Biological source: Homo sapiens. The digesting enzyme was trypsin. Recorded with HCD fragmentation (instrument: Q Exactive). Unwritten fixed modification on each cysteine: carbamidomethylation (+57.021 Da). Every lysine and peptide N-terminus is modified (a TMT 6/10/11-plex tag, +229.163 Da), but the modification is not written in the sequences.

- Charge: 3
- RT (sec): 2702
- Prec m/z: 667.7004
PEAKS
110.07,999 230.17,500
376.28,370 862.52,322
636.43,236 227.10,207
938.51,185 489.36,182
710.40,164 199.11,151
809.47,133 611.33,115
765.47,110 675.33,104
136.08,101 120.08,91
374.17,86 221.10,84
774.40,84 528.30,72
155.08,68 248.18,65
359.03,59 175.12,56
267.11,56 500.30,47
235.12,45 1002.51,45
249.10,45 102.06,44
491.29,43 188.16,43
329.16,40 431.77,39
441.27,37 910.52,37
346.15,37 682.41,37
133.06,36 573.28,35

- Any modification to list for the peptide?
  The answer is yes: oxidation on M4.

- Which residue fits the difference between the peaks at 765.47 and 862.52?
  A gap of 97.05 fits proline (P), residue mass 97.05.

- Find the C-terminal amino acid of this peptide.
  Lysine, written K.

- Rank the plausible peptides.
  PNSM[+15.9949]VVEHPEFLK
Probability: 99%

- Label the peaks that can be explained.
  y1 (376.28), y2 (489.36), y3 (636.43), y4 (765.47), y5 (862.52), y5++ (431.77), b2 (441.27), b3 (528.30), b4 (675.33), b5 (774.40), b7 (1002.51), y6-H2O++ (491.29), b4-CH4SO (611.33), b5-CH4SO (710.40), b6-CH4SO (809.47), b7-CH4SO (938.51), internal PE-CO (199.11), internal PE (227.10), internal HP (235.12), internal EH-H2O (249.10), internal EH (267.11), internal PEF (374.17), E immonium (102.06), H immonium (110.07), F immonium (120.08), intact tag (230.17)